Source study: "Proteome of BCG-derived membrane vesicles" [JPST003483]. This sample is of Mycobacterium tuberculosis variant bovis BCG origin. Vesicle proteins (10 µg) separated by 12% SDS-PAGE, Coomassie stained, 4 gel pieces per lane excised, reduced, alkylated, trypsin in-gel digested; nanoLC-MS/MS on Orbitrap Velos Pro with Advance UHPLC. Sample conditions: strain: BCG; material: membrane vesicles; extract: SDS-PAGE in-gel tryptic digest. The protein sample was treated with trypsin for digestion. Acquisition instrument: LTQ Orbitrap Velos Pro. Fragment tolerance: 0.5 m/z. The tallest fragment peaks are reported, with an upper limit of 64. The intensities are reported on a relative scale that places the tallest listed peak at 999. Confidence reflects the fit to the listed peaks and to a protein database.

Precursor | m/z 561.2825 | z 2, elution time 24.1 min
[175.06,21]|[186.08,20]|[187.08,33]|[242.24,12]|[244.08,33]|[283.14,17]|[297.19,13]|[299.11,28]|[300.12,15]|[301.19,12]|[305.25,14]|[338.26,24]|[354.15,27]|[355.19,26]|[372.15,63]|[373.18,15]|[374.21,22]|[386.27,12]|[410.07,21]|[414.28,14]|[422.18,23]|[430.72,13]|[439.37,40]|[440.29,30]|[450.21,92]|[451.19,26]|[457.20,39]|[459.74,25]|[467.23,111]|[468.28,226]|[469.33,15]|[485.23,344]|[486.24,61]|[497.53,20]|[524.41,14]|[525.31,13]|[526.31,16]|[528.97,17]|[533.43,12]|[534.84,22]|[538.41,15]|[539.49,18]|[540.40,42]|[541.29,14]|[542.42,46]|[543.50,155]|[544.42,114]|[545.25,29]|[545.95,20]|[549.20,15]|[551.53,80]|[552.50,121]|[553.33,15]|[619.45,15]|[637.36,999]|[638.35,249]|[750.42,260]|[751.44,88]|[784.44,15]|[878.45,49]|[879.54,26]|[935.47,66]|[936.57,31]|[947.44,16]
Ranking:
#1 GEGQLPTTYR 99%
Mods: none | Precursor error: -0.7 ppm | Cleavages seen: 8 of 9 | Protein: Probable acyl-CoA dehydrogenase FadE10 (fadE10, P9WQF7) | Location: 478-487 | Species: Mycobacterium tuberculosis | Neutral mass: 1120.550 Da
Assignments: {"637.36": "y5", "485.23": "b5", "750.42": "y6", "638.35": "y5 iso1", "468.28": "y8++ or b5-NH3", "552.50": "precursor-H2O++", "467.23": "b5-H2O", "751.44": "y6 iso1", "935.47": "y8", "372.15": "b4", "486.24": "b5 iso1", "878.45": "y7", "540.40": "y4", "439.37": "y3", "457.20": "a5", "187.08": "b2", "244.08": "b3", "936.57": "y8 iso1", "354.15": "b4-H2O", "879.54": "y7 iso1", "338.26": "y2", "422.18": "y3-NH3", "175.06": "y1", "373.18": "b4 iso1", "541.29": "y4 iso1"}